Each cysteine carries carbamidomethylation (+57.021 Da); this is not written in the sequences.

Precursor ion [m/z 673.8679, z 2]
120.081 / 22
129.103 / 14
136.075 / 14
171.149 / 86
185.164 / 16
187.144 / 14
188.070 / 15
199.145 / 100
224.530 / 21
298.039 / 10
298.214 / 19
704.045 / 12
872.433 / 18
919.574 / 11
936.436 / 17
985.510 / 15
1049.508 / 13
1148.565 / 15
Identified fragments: 936.436 is y8, 1049.508 is y9, 199.145 is b2, 298.214 is b3, 129.103 is y1-H2O, 872.433 is y8-CH4SO, 171.149 is a2
Rank 1: VVVLDIEM[Oxidation]EGVK
Probability: 0.90
Precursor error: +3.7 ppm; Share of listed intensity explained: 62%; Backbone bonds with an ion: 3 of 11; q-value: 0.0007; Source protein: guanylate kinase (SMACR_01050, A0A8S8ZW15); Location: 121-132; Organism: Sordaria macrospora; Order not fixed by the main ion series: D5-K12

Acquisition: The biological material was derived from Sordaria macrospora. Sample conditions: genotype: wild type; medium: SWG medium. Protease used: trypsin. Acquisition details: instrument Q Exactive HF, fragmentation HCD.